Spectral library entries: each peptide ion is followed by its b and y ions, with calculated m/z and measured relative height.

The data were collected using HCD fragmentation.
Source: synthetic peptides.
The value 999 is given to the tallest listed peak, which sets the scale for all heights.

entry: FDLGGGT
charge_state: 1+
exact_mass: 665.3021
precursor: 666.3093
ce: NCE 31
ions:
  120.0655: 140  # y1
  177.0870: 120  # y2
  263.1026: 999  # b2
  291.1299: 150  # y4
  376.1867: 120  # b3
  404.2140: 330  # y5
  433.2082: 120  # b4
  490.2296: 80  # b5
  547.2511: 70  # b6

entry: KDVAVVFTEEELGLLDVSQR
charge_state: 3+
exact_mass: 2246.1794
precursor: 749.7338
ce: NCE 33
ions:
  175.1190: 230  # y1
  244.1292: 70  # b2
  303.1775: 120  # y2
  343.1976: 110  # b3
  359.1981: 30  # y6++
  390.2096: 370  # y3
  414.2347: 80  # b4
  415.7402: 10  # y7++
  430.7475: 10  # b8++
  489.2780: 519  # y4
  500.7929: 30  # y9++
  513.3031: 460  # b5
  559.7900: 50  # b10++
  604.3049: 969  # y5
  612.3715: 350  # b6
  624.3113: 80  # b11++
  680.8534: 10  # b12++
  709.3641: 30  # b13++
  717.3890: 809  # y6
  759.4399: 180  # b7
  830.4730: 250  # y7
  860.4876: 80  # b8
  887.4945: 999  # y8
  989.5302: 120  # b9
  1000.5786: 170  # y9
  1118.5729: 100  # b10
  1129.6212: 70  # y10
  1247.6154: 210  # b11
  1258.6637: 30  # y11
  1417.7209: 40  # b13

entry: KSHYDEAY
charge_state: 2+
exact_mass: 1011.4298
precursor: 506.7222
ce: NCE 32
ions:
  182.0812: 999  # y1
  216.1343: 20  # b2
  253.1183: 230  # y2
  316.1454: 200  # b5++
  353.1932: 100  # b3
  380.6667: 230  # b6++
  416.1852: 210  # b7++
  516.2565: 70  # b4
  631.2834: 160  # b5
  760.3260: 280  # b6
  797.3101: 20  # y6
  831.3632: 360  # b7

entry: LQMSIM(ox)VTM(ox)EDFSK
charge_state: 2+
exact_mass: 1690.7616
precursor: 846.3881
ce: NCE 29
ions:
  147.1128: 70  # y1
  234.1448: 110  # y2
  242.1499: 999  # b2
  373.1904: 120  # b3
  381.2133: 80  # y3
  460.2224: 130  # b4
  496.2402: 80  # y4
  625.2828: 70  # y5
  725.8168: 70  # y12++
  772.3182: 110  # y6
  819.4103: 30  # b7
  873.3658: 340  # y7
  972.4343: 280  # y8
  1119.4697: 300  # y9
  1232.5537: 190  # y10
  1319.5858: 220  # y11
  1450.6262: 260  # y12

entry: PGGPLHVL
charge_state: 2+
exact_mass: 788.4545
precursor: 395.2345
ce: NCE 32
ions:
  132.1019: 30  # y1
  155.0815: 150  # b2
  212.1030: 210  # b3
  231.1703: 120  # y2
  280.1530: 999  # b6++
  309.1557: 110  # b4
  329.6872: 70  # b7++
  368.2292: 280  # y3
  422.2398: 909  # b5
  559.2987: 360  # b6
  578.3661: 40  # y5
  635.3875: 50  # y6
  692.4090: 230  # y7

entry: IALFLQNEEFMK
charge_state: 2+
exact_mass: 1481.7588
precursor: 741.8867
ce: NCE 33
ions:
  147.1128: 150  # y1
  185.1284: 999  # b2
  278.1533: 140  # y2
  298.2125: 500  # b3
  425.2217: 200  # y3
  445.2809: 180  # b4
  463.2078: 20  # y7++
  519.7499: 40  # y8++
  554.2643: 140  # y4
  558.3650: 20  # b5
  593.2841: 30  # y9++
  649.8261: 10  # y10++
  683.3069: 90  # y5
  797.3498: 350  # y6
  925.4084: 400  # y7
  1038.4924: 629  # y8
  1185.5609: 440  # y9
  1298.6449: 170  # y10
  1369.6820: 90  # y11

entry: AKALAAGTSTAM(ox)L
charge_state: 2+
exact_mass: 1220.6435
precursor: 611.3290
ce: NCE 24
ions:
  132.1019: 86  # y1
  200.1394: 143  # b2
  271.1765: 57  # b3
  279.1373: 999  # y2
  350.1744: 228  # y3
  384.2605: 285  # b4
  436.7455: 29  # b10++
  451.2221: 86  # y4
  455.2976: 371  # b5
  472.2640: 228  # b11++
  526.3348: 428  # b6
  538.2542: 171  # y5
  545.7817: 799  # b12++
  583.3562: 86  # b7
  639.3018: 57  # y6
  684.4039: 200  # b8
  696.3232: 285  # y7
  767.3604: 285  # y8
  771.4359: 114  # b9
  838.3975: 228  # y9
  872.4836: 171  # b10
  943.5208: 742  # b11
  951.4816: 29  # y10
  1022.5187: 86  # y11
  1090.5562: 171  # b12